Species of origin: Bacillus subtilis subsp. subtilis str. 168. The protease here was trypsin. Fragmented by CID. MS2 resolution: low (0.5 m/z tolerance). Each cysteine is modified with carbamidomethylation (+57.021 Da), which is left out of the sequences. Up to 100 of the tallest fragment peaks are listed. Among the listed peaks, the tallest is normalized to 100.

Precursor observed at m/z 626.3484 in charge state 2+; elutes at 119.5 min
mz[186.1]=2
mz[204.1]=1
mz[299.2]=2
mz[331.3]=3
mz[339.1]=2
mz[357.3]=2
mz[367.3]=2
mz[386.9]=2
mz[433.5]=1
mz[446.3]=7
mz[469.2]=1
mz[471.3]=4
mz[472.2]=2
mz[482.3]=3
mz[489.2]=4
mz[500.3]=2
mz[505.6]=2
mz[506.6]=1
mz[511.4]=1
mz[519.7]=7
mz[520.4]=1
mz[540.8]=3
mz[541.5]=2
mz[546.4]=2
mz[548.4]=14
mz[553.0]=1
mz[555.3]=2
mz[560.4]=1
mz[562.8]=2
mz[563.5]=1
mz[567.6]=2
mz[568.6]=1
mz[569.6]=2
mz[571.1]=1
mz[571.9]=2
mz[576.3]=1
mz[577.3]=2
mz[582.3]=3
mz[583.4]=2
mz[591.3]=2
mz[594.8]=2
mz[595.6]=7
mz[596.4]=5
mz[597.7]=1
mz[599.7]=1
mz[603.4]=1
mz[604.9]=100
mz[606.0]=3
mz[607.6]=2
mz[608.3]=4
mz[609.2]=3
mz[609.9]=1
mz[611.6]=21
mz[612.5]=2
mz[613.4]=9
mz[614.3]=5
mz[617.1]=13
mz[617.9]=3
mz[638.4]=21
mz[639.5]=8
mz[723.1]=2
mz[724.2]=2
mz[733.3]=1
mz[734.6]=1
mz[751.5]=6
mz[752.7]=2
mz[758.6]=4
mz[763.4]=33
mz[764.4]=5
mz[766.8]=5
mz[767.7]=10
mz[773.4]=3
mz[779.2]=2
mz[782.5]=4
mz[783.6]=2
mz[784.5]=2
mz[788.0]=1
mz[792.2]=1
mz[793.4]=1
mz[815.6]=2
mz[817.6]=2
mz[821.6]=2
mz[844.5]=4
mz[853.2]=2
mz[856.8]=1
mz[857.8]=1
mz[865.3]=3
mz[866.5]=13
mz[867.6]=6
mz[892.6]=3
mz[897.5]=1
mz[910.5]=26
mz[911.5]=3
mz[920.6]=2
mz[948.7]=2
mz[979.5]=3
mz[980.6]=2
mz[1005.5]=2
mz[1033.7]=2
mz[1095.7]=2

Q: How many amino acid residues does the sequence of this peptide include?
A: 11 residues.

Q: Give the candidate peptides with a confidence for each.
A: {"[Carbamyl]-IGKFPFMAIGK": "85%"}

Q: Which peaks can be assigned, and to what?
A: y7 = 763.4 | y8 = 910.5 | y10 = 1095.7 | y10++ = 548.4 | b4 = 489.2 | b4-H2O = 471.3 | p-H2O++ = 617.1 | y7 M+1 = 764.4 | y8 M+1 = 911.5